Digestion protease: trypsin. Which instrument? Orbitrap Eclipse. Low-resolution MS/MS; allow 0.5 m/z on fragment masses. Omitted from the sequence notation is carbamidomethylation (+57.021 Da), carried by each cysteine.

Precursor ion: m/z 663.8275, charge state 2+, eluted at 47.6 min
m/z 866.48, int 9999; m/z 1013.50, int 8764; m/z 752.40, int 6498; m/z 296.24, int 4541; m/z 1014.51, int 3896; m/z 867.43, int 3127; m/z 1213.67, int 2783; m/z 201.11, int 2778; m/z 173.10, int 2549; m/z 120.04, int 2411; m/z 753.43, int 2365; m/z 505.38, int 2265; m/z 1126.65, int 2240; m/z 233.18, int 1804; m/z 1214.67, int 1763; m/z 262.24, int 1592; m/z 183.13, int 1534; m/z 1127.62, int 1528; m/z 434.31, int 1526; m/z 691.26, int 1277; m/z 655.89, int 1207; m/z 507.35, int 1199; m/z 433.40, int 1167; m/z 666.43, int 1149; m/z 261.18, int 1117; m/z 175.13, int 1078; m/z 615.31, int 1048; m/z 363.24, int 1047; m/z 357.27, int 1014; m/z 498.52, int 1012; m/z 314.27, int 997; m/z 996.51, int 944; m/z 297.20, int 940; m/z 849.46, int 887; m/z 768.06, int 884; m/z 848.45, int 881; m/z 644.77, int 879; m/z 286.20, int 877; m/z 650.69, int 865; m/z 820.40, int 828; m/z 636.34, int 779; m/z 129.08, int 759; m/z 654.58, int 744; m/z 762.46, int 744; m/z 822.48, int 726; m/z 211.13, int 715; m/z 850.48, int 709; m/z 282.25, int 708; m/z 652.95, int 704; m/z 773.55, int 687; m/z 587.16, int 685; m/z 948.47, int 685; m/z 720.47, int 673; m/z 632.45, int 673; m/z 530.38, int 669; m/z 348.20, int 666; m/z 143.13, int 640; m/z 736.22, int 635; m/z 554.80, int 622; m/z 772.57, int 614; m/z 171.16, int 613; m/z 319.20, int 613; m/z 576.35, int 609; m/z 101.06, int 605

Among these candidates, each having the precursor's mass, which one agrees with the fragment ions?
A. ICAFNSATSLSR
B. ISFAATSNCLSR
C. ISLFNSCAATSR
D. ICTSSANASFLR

Answer C: ISLFNSCAATSR. The matched b and y ions number 3 for A, 7 for B, 15 for C and 3 for D.

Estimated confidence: near certain, 99%
Fragment ions: {"120.04": "F immonium", "173.10": "a2", "175.13": "y1", "183.13": "b2-18", "201.11": "b2", "262.24": "y2", "286.20": "a3", "296.24": "b3-18", "314.27": "b3", "363.24": "y3", "433.40": "a4", "434.31": "y4", "505.38": "y5", "507.35": "y9(2+)", "554.80": "y10-18(2+)", "752.40": "y7", "753.43": "y7 M+1", "822.48": "b7", "848.45": "y8-18", "849.46": "y8-17", "866.48": "y8", "867.43": "y8 M+1", "996.51": "y9-17", "1013.50": "y9", "1014.51": "y9 M+1", "1126.65": "y10", "1127.62": "y10 M+1", "1213.67": "y11", "1214.67": "y11 M+1"}